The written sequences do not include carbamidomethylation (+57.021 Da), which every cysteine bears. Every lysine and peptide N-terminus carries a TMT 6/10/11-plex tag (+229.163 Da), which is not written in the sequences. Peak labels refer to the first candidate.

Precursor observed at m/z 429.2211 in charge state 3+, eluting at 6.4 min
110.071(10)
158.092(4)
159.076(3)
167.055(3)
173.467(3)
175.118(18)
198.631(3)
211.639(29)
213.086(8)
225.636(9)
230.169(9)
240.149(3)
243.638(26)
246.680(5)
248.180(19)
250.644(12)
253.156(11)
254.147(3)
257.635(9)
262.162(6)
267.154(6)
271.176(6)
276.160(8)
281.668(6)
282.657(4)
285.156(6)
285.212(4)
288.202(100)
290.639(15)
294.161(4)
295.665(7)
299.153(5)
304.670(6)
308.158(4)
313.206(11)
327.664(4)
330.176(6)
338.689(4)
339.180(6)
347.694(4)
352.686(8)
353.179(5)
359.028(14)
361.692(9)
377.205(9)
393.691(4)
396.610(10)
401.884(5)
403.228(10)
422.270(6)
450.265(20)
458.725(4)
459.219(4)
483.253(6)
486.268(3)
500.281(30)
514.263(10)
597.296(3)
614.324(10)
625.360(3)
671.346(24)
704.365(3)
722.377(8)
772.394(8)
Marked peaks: 175.12 y1; 288.20 y2; 403.23 y3; 500.28 y4; 250.64 y4++; 614.32 y5; 671.35 y6; 772.39 y7; 377.21 b1; 514.26 b2; 257.64 b2++; 308.16 b3++; 393.69 b5++; 158.09 y1-NH3; 271.18 y2-NH3; 483.25 y4-NH3; 450.27 b2-CH4SO; 597.30 b3-H2O; 299.15 b3-H2O++; 327.66 b4-H2O++; 722.38 b5-CH4SO; 486.27 a2; 159.08 internal-TG; 213.09 internal-PD; 110.07 immonium H; 230.17 tag ion
Ranked matches:
1. M(+15.99)HTGNPDLR - 0.99
Mods: oxidation on M1
Bonds covered: 8 of 8
Protein: Eliminates the production of nonsense-containing-like protein (CTHT_0062910, G0SE91)
Location: 553-561
Protein's organism: Chaetomium thermophilum
Measured neutral mass: 1284.641 Da

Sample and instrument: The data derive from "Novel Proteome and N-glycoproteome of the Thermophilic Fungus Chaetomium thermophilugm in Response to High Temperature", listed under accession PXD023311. The origin of the sample is Thermochaetoides thermophila. The study asks how the thermophilic fungus Chaetomium thermophilum adapts to high temperature. Mycelia grown for 3 days at the minimum, optimum and maximum growth temperatures (30, 50 and 55 °C) were compared by TMT-labelled quantitative proteomics and HILIC-enriched N-glycoproteomics. Digest: trypsin. Precursors were fragmented using HCD; instrument: Q Exactive Plus.